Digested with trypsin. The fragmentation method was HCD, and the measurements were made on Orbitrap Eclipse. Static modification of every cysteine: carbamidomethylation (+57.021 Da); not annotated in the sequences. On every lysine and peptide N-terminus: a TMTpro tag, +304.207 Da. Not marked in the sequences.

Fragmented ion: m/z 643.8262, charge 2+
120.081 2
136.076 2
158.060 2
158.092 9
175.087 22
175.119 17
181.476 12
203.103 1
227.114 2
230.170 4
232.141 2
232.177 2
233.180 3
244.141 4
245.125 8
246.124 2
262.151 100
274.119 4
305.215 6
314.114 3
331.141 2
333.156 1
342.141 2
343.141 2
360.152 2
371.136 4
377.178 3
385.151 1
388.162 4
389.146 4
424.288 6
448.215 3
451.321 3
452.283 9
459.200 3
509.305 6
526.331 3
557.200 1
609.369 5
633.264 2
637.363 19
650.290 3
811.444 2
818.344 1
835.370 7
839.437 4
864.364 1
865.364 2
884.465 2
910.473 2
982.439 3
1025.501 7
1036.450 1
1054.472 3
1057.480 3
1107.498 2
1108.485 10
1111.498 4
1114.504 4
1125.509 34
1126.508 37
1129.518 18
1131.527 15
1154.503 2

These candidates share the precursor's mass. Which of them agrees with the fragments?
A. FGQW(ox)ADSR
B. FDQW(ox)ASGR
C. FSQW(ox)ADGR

It's A: FGQW(ox)ADSR.

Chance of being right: 90%
Fragment ions: y2 (262.151) | b3 (637.363) | y1 (175.119) | y1-NH3 (158.092) | b1 (452.283) | y2-NH3 (245.125) | b6 (1025.501) | y7 (835.370) | b2 (509.305) | whole tag (305.215) | a1 (424.288) | a3 (609.369) | int GQW(ox) (388.162) | b4 (839.437) | int W(ox)A (274.119) | y2-H2O (244.141) | int W(ox)AD (389.146) | y3 (377.178) | int GQW(ox)A (459.200) | y4 (448.215) | y5 (650.290) | y5-NH3 (633.264) | y3-NH3 (360.152) | imm(F) (120.081) | int W(ox)A-CO (246.124) | a4 (811.444) | b5 (910.473) | int QW(ox) (331.141) | y7-NH3 (818.344)